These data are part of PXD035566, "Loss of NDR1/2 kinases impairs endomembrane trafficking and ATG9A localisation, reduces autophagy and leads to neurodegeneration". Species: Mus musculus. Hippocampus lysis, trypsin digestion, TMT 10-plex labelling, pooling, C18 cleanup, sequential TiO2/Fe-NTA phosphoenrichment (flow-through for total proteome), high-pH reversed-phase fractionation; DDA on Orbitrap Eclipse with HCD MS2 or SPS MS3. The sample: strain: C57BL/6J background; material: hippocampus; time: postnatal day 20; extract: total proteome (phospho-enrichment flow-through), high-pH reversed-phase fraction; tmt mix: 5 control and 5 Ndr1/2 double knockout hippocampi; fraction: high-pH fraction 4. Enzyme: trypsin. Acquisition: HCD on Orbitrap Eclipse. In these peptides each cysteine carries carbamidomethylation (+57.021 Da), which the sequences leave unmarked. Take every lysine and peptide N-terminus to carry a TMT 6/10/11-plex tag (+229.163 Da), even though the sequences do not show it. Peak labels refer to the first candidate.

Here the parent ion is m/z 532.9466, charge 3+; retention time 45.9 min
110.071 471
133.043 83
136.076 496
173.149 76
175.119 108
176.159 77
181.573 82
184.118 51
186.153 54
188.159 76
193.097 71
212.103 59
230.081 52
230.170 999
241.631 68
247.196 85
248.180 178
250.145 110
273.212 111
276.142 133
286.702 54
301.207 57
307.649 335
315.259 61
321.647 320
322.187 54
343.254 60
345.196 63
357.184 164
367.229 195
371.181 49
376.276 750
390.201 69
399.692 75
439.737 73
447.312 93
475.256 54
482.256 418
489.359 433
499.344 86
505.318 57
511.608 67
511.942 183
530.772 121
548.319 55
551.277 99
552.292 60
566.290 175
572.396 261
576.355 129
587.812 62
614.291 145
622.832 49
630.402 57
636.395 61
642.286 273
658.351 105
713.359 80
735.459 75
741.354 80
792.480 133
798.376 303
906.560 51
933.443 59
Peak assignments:
* 376.276 = y1
* 489.359 = y2
* 636.395 = y3
* 367.229 = b1
* 184.118 = b1^2+
* 482.256 = b2
* 241.631 = b2^2+
* 642.286 = b3
* 321.647 = b3^2+
* 741.354 = b4
* 371.181 = b4^2+
* 798.376 = b5
* 399.692 = b5^2+
* 572.396 = y3-CH4SO
* 735.459 = y4-CH4SO
* 792.480 = y5-CH4SO
* 614.291 = a3
* 713.359 = a4
* 110.071 = imm(H)
* 133.043 = imm(C(cam))
* 136.076 = imm(Y)
* 230.170 = tag ion
Match: HDCVGYM(+15.99)LK (99%)
Mass error: -1.6 ppm; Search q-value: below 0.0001; Protein: Ubiquitin carboxyl-terminal hydrolase 11 (Usp11, Q99K46); Location: 726-734; Protein's organism: Mus musculus; Order not fixed by the main ion series: none